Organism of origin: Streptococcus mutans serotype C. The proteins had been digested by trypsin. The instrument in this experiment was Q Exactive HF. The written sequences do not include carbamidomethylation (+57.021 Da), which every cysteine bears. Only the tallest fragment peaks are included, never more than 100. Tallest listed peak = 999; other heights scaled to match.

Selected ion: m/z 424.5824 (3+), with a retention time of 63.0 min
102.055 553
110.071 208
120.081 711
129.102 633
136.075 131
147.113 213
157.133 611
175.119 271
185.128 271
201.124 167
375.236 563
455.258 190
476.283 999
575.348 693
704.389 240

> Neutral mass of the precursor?
A neutral mass of 1270.725 Da follows from (m/z − 1.00728) × 3.

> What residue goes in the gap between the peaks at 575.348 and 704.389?
Measured gap 129.041 versus residue mass 129.043: a match to glutamate (E).

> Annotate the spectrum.
E immonium	102.055
a2	157.133
y1	175.119
b2	185.128
internal-VT	201.124
y3	375.236
b6	455.258
y4	476.283
y5	575.348
y6	704.389

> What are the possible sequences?
ALAAAGLEVTSIR, almost certain

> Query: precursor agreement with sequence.
Expected m/z 424.5821; deviation +0.7 ppm.

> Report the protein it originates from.
Small ribosomal subunit protein uS11 (rpsK, P59378), residues 97 to 109.

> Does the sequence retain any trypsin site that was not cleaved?
None present.